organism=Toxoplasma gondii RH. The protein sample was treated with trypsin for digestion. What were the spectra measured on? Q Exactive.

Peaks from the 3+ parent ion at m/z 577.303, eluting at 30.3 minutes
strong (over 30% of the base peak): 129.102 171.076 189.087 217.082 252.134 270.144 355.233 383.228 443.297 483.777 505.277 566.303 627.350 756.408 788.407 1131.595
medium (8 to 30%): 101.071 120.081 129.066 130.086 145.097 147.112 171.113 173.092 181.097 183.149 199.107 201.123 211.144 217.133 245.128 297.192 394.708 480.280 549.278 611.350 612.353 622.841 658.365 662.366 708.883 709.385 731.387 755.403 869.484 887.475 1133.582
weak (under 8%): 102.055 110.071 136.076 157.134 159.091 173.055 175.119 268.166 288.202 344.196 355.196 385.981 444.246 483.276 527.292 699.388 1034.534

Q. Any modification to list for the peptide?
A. Yes, it is modified: carbamidomethylation on C11.

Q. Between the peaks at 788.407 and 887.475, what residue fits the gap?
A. The step is 99.068; valine (V) has residue mass 99.068 and matches it.

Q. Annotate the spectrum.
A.
147.112  y(1) +K
443.297  y(4) +PAK
731.387  y(6) +C[Carbamidomethyl]Q
788.407  y(7) +G
394.708  y(7)^2
887.475  y(8) +V
444.246  y(8)^2
1131.595  y(10) +PF
566.303  y(10)^2
622.841  y(11)^2 +I
658.365  y(12)^2 +A
708.883  y(13)^2 +T
505.277  y(14)^3 +P
217.082  b(2) +TD
129.102  y(1)-H2O
130.086  y(1)-NH3
189.087  a(2)
252.134  PTA-H2O internal
270.144  PTA internal
297.192  PAK internal
344.196  PFV internal
383.228  PTAI internal
480.280  PTAIP internal
627.350  PTAIPF internal
101.071  imm(Q)
120.081  imm(F)
709.385  y(13)^2 13C

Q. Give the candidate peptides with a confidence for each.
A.
1. TDPTAIPFVGC[Carbamidomethyl]QPAKK - very strong